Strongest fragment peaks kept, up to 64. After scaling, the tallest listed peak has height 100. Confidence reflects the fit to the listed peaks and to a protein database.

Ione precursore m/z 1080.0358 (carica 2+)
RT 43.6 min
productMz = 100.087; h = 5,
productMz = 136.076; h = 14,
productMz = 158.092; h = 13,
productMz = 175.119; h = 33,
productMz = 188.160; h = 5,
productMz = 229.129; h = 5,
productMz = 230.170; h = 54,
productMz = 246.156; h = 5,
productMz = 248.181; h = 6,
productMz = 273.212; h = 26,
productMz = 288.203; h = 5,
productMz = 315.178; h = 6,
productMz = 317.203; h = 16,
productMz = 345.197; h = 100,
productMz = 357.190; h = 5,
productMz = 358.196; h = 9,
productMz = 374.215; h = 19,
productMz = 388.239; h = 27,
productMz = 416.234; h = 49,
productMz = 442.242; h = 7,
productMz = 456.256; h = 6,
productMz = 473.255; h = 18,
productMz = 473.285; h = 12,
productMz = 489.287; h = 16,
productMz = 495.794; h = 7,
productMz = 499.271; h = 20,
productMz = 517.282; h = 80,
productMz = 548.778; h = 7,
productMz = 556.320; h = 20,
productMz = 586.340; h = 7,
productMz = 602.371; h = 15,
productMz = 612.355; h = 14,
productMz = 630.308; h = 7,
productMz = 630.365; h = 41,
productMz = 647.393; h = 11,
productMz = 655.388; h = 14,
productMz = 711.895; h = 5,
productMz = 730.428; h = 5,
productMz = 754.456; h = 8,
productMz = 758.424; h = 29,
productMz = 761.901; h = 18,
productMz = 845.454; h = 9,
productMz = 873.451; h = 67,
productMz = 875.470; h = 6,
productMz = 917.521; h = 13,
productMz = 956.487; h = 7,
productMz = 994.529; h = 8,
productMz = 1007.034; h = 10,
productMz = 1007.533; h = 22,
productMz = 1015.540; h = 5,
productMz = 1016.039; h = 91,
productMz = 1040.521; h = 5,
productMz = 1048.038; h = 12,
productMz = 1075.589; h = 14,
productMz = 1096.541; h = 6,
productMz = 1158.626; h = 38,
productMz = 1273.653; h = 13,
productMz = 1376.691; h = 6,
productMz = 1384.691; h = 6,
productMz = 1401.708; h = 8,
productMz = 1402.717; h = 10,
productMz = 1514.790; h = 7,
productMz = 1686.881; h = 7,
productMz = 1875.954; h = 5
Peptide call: (tmt)-DATLQDM(ox)GTYVVM(ox)VGAAR (0.99)
PTMs: a TMT 6/10/11-plex tag on the N-terminus, oxidation on M7 and oxidation on M13
Elemental formula: C88[13C]4H152N23[15N]O31S2
Theoretical neutral mass: 2158.0601 Da
Error: -1.4 ppm
Protein: Titin (Ttn, A2ASS6)
Taxon: Mus musculus
Neutral mass: 2158.057 Da
Order not shown by the fragments: M7-M13, G15-A16
Interpreted peaks:
immonium Y	136.076
y1-NH3	158.092
y1	175.119
y2-NH3	229.129
whole tag	230.170
y2	246.156
a1	317.203
b1	345.197
y4-NH3	357.190
y4	374.215
a2	388.239
b2	416.234
y5-NH3	456.256
y5	473.285
a3	489.287
b3-H2O	499.271
b3	517.282
y6-CH4SO	556.320
a4	602.371
b4-H2O	612.355
b4	630.365
y7-CH4SO	655.388
a5	730.428
y8-CH4SO	754.456
b5	758.424
a6	845.454
b6	873.451
y9-CH4SO	917.521
b7-CH4SO	956.487
p-CH4SO^2	1048.038
y11-CH4SO	1075.589
b11-CH4SO	1376.691

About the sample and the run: Sample organism: Mus musculus. Sample details: strain: C57BL/6 background; material: tibialis anterior muscle; health: mixed: healthy and Duchenne muscular dystrophy models; time: 80 weeks of age; multiplexed genotypes: wild type, mdx, mdx52 (3 mice each); fraction: IEF fraction 16. Proteolysis was carried out with trypsin. MS/MS on Q Exactive, fragmentation by HCD.